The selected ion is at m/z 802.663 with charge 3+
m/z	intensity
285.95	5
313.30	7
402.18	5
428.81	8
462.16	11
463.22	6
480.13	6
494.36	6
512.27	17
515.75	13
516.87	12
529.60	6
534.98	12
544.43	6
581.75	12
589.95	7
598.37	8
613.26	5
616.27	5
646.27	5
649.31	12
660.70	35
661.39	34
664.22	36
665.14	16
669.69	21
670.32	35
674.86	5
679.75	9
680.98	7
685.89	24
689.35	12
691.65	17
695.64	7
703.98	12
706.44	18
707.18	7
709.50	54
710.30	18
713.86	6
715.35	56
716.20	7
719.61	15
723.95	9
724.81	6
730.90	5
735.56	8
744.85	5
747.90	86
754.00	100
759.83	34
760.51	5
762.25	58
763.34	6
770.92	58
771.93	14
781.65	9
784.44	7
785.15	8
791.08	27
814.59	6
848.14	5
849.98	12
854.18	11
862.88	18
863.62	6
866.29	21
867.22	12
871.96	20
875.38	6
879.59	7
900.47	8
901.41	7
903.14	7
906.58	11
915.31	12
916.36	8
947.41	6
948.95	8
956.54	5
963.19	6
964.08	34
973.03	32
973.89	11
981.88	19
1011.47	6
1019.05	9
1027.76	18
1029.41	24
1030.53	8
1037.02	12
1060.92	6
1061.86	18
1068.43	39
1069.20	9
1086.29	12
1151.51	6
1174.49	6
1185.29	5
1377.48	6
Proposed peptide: ERPEHGGHEGHDSDSDSDKADE
ID confidence: 0.99
Competing matches: -
Modifications: none
Intensity explained: 45%
Bond coverage: 16 of 21
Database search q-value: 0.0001
Order not fixed by the main ion series: P3-E4, G7-H8, H11-D12, S13-D14, D21-E22
Peak labels: y4 462.16, y6 664.22, y8 866.29, y10 1068.43, y12++ 660.70, y13 1377.48, y14++ 754.00, y17++ 879.59, y20++ 1060.92, y21+++ 759.83, b4 512.27, b5 649.31, b6 706.44, b8 900.47, b9 1029.41, b10 1086.29, b14++ 770.92, b15++ 814.59, b16++ 871.96, b16+++ 581.75, b17++ 915.31, b18++ 973.03, b19++ 1037.02, b20+++ 715.35, y6-H2O 646.27, b9-H2O 1011.47, b16-H2O++ 862.88, b18-H2O++ 964.08, y13++ or b6-NH3 689.35, y6 13C 665.14, y8 13C 867.22, b9 13C 1030.53

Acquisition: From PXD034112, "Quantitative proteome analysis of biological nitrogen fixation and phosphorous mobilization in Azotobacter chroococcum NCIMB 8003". Label-free quantitative proteomics of the free-living diazotroph Azotobacter chroococcum grown under nitrogen-fixing (diazotrophic) and/or phosphorus-mobilizing conditions. Cells were sampled at matched growth and consumption rates to compare proteome changes between conditions. The dataset was later reanalysed to test how statistical methods affect functional enrichment. Recorded for this sample: organism: Azotobacter chroococcum; strain: NCIMB 8003; material: cells. Proteins were subjected to digestion with trypsin. The measurements used Orbitrap Fusion as the mass spectrometer and CID for fragmentation. The fragment scans are low resolution (about ±0.5 m/z).